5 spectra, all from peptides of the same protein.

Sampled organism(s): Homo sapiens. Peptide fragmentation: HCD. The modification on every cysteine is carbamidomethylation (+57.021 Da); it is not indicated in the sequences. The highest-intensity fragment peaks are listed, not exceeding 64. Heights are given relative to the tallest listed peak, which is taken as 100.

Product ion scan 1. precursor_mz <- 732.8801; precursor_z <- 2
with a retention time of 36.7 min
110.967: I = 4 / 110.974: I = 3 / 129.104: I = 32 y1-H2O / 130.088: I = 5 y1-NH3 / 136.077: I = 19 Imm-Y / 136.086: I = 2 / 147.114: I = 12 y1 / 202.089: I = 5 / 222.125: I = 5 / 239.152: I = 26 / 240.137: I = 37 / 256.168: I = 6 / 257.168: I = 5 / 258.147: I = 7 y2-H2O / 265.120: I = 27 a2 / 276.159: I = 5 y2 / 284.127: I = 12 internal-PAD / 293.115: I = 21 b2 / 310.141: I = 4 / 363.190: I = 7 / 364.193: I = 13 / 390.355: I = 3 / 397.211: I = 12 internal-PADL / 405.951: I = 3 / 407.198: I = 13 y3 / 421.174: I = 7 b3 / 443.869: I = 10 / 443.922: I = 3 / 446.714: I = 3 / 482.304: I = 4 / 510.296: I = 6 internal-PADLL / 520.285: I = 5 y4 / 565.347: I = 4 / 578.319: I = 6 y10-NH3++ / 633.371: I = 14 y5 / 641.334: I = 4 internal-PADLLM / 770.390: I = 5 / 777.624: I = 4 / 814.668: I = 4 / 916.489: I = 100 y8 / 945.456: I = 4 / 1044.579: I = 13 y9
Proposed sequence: YEQKPADLLMEK
P(correct): 99%
Also possible: nothing close

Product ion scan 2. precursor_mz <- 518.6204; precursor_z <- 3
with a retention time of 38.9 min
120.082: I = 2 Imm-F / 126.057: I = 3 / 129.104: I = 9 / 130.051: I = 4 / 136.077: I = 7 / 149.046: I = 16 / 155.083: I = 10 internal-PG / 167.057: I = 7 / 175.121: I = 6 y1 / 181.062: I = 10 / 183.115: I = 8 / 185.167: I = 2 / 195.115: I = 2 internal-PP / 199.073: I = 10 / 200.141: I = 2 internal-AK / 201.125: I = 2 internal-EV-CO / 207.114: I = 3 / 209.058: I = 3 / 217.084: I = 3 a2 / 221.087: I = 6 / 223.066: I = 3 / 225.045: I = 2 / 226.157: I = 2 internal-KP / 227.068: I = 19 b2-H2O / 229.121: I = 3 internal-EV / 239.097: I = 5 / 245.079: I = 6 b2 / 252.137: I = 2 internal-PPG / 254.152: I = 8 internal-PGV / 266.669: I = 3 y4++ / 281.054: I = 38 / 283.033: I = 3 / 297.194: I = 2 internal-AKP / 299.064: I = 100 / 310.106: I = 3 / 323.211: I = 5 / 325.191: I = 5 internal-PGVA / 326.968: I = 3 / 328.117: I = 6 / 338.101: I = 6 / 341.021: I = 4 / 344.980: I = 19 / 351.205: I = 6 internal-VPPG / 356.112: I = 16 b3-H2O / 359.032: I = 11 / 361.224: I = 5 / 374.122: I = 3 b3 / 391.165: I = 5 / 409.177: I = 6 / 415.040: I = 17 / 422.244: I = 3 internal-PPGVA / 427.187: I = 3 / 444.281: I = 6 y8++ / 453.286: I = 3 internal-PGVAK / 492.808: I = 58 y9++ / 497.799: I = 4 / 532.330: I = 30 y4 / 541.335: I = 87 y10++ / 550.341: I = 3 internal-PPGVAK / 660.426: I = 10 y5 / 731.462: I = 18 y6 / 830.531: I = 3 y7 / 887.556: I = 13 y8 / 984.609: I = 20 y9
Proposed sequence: EDEVPPGVAKPLFR
P(correct): 99%
Also possible: nothing close

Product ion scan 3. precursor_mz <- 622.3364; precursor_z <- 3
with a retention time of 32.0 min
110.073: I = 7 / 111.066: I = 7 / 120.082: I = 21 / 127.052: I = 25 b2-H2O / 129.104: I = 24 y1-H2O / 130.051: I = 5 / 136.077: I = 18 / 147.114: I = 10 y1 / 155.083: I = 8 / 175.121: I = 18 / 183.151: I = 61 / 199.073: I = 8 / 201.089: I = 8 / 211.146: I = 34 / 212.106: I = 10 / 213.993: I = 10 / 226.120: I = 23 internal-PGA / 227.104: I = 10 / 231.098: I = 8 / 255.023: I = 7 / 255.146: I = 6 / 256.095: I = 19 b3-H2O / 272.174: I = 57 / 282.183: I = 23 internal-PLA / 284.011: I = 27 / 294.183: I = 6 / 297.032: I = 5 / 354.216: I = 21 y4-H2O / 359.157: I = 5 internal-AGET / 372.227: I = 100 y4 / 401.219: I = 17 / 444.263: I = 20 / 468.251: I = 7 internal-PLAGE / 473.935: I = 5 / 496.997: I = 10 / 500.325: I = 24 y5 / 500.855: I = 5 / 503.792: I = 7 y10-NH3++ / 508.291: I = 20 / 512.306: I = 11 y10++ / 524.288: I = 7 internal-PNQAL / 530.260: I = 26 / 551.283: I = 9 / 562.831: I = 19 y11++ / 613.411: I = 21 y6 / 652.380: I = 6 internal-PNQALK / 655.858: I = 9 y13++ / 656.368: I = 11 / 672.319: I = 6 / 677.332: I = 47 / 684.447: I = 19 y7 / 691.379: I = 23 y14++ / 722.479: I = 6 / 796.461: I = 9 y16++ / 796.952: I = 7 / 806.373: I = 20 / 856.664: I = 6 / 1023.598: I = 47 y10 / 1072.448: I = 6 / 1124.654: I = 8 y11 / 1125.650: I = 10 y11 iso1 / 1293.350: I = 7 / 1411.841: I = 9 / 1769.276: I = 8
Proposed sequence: GSEPLAGETPNQALKPGAK
P(correct): 99%
Also possible: nothing close

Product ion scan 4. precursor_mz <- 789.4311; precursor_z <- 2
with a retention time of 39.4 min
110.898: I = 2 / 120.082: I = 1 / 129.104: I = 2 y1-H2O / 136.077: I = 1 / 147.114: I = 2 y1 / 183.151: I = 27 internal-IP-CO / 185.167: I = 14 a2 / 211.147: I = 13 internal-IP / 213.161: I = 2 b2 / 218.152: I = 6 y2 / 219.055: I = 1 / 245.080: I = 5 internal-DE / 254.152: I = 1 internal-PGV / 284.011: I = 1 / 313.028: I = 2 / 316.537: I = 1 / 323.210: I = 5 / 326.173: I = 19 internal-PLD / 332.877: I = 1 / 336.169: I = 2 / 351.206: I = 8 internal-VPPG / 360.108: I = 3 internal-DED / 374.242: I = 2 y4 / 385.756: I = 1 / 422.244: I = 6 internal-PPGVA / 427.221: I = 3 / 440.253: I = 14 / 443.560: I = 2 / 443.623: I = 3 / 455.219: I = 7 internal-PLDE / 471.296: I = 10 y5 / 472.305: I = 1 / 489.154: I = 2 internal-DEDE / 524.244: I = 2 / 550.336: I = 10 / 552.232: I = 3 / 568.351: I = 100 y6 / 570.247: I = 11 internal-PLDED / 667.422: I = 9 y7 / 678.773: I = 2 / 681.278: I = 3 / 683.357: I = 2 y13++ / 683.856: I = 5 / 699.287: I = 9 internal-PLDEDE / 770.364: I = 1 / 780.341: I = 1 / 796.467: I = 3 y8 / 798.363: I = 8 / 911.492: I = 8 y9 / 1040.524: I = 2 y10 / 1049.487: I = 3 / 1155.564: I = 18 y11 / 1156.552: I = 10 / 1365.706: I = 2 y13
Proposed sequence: VIPLDEDEVPPGVAK
P(correct): 99%
Also possible: nothing close

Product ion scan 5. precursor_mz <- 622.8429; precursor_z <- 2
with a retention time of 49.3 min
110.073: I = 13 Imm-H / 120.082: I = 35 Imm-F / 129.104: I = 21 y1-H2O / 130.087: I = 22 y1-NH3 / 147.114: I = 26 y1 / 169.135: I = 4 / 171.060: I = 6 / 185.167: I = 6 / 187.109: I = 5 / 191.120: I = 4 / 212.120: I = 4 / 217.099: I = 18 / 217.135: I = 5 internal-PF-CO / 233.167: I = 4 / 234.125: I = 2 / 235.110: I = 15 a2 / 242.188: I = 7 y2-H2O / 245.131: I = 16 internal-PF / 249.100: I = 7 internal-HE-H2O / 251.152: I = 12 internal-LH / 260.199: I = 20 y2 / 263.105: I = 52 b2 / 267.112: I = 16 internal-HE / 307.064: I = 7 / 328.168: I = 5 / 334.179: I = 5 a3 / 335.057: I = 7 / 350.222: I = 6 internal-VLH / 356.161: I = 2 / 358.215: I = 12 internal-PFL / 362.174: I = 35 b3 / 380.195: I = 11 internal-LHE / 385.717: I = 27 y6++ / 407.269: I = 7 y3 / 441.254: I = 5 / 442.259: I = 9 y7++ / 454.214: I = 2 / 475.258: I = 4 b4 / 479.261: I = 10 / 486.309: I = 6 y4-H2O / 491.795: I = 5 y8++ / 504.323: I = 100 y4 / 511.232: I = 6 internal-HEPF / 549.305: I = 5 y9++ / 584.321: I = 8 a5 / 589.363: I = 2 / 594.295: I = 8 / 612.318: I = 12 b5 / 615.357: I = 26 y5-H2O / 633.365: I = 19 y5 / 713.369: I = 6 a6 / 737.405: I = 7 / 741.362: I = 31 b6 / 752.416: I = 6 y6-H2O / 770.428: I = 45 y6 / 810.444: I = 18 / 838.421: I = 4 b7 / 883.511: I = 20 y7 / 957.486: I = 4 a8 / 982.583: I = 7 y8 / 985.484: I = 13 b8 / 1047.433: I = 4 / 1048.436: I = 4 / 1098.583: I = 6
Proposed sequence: FDVLHEPFLK
P(correct): 99%
Also possible: nothing close

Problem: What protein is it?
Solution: DNA excision repair protein ERCC-1 (ERCC1, P07992).

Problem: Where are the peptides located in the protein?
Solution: VIPLDEDEVPPGVAK (23-37), EDEVPPGVAKPLFR (28-41), GSEPLAGETPNQALKPGAK (79-97), YEQKPADLLMEK (215-226), FDVLHEPFLK (286-295).

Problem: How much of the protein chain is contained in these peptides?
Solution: Out of 297 residues, 60; that is 20%.